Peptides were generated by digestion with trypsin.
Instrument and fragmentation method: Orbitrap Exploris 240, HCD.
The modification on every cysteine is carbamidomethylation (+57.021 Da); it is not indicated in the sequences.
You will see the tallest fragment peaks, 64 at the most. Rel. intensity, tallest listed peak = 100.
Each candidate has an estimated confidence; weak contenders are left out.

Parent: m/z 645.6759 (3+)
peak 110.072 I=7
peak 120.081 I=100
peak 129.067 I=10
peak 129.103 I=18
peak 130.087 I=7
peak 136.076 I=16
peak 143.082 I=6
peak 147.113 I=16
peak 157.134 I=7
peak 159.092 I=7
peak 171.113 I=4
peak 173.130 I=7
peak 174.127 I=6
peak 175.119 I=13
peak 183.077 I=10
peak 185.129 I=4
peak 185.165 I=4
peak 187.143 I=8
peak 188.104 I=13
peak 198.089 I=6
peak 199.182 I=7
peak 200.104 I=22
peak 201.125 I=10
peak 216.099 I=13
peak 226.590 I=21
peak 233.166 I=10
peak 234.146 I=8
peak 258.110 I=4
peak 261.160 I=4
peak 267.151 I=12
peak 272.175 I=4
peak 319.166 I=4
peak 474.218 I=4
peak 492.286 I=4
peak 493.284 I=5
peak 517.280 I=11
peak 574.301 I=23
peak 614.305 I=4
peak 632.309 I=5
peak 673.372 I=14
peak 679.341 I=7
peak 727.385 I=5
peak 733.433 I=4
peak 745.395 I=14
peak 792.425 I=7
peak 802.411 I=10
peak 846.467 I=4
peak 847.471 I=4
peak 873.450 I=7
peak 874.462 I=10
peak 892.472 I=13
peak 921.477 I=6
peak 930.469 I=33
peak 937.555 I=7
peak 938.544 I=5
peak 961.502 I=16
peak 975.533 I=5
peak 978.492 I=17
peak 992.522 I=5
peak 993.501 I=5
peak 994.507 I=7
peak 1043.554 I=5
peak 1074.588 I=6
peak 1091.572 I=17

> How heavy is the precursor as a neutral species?
Applying (m/z − 1.00728) × 3 yields 1934.006 Da.

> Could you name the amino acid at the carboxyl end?
Lysine, K.

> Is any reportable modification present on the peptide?
No modifications to list.

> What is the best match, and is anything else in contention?
#1 EKGMSVIFIGAEVGPWSK (99%)

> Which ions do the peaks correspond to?
y1 147.113, y2 234.146, y4 517.280, y5 574.301, y6 673.372, y7 802.411, y8 873.450, y9 930.469, y10 1043.554, b6 632.309, b7 745.395, b8 892.472, y1-H2O 129.103, y1-NH3 130.087, b6-H2O 614.305, b7-H2O 727.385, int. GA 129.067, int. IG 171.113, int. IF-CO 233.166, int. GAE 258.110, int. IF 261.160, F immonium 120.081, W immonium 159.092

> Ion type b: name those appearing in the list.
b6, b7 and b8.

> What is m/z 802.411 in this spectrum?
That's y7 at m/z 802.411, in other words the last 7 residues (EVGPWSK), charge 1+.

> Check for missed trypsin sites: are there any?
After K2; 1 in total.

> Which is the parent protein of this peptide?
Granule-bound starch synthase 1, chloroplastic/amyloplastic (GBSS1, Q9MAQ0), residues 81 to 98 (other genes whose proteins hold it: 1).